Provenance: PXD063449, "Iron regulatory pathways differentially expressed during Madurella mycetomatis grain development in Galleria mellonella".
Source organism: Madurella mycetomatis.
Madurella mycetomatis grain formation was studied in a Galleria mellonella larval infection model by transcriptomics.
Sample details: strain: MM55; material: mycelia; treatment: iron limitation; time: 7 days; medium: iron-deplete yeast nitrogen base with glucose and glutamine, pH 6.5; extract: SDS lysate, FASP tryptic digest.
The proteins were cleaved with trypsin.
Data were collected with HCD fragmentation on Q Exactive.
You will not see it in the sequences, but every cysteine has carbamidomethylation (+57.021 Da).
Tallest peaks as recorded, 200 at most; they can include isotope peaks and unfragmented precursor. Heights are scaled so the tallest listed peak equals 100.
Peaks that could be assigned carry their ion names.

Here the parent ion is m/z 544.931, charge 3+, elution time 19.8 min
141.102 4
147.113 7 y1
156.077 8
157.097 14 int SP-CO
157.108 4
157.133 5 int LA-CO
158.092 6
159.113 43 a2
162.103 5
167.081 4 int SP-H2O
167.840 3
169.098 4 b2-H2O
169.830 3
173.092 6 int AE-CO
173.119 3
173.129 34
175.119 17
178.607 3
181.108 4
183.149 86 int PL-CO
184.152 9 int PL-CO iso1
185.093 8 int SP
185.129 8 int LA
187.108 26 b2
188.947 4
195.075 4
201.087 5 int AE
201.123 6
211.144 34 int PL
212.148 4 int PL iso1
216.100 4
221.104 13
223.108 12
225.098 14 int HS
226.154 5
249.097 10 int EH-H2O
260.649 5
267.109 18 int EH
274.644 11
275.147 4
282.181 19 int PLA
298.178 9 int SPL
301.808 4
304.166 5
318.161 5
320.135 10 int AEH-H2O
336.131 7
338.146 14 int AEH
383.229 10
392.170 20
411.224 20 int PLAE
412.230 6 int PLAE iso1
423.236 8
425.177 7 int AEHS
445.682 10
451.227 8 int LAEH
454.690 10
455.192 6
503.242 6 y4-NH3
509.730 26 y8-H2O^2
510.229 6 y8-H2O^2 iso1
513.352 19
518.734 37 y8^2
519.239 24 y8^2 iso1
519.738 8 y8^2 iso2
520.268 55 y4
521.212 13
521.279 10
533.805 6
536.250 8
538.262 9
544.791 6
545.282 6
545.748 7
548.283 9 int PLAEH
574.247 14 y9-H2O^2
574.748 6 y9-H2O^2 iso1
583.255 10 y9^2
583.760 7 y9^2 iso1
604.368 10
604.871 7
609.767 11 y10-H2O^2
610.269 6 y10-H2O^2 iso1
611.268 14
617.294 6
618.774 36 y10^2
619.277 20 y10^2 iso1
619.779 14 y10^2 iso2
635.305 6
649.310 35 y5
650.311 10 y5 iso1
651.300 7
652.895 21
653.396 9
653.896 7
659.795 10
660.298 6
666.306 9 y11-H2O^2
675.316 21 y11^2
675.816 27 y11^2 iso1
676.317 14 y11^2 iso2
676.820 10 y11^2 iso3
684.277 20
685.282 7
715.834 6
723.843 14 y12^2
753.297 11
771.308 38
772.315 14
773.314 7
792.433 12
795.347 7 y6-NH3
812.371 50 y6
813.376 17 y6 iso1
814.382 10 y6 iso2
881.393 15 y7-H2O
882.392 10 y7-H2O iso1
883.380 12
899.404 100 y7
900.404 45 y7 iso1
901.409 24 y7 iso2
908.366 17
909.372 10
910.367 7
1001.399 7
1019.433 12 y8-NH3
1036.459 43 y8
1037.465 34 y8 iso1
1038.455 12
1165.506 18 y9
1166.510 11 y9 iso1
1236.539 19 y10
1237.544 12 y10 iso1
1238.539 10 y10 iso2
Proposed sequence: VSPLAEHSYEGCRK
Chance of being right: 99%
Modifications: only the fixed ones
Monoisotopic mass: 1631.7726 Da
Cleavages seen: 10 of 13
Source protein: Importin subunit beta-4 (MMYC01_200851, A0A175WGT3)